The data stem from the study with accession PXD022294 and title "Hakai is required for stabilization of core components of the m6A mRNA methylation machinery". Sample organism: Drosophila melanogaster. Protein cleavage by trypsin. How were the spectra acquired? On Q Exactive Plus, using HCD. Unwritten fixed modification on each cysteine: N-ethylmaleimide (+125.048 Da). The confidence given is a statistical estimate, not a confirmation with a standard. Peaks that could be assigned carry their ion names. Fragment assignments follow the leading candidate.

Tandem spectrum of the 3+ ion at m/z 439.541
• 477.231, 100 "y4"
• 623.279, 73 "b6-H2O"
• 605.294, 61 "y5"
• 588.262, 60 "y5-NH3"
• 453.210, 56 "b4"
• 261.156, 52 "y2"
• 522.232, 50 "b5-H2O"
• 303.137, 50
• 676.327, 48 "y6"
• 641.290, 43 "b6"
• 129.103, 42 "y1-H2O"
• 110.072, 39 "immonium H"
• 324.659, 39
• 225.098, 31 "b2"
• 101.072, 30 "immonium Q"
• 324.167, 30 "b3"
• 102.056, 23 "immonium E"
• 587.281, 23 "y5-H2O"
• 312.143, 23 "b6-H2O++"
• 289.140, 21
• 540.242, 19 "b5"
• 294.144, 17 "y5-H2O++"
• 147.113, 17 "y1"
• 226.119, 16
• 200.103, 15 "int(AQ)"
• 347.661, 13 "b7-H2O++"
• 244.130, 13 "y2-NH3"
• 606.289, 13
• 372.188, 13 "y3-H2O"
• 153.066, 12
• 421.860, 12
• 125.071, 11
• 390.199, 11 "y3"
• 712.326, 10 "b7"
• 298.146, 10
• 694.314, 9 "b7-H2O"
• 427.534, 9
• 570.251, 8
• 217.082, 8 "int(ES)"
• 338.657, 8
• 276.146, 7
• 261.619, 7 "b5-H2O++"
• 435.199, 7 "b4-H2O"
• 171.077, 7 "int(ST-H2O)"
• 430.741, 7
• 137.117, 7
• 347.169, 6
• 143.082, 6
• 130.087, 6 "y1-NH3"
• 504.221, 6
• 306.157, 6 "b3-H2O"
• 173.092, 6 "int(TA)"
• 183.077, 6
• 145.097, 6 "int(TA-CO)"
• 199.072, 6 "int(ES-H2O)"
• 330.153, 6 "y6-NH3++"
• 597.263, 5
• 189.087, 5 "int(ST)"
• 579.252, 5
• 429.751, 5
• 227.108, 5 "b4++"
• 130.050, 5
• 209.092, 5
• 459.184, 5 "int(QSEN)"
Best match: HSVESTAQSENK
Chance of being right: 99%
Modified residues: none
Elemental formula: C52H85N17O23
Theoretical neutral mass: 1315.6004 Da
Intensity explained: 78%
Cleavages seen: 10 of 11
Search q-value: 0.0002
Protein's organism: Drosophila melanogaster
Precursor neutral mass: 1315.601 Da
Order not fixed by the main ion series: H1-S2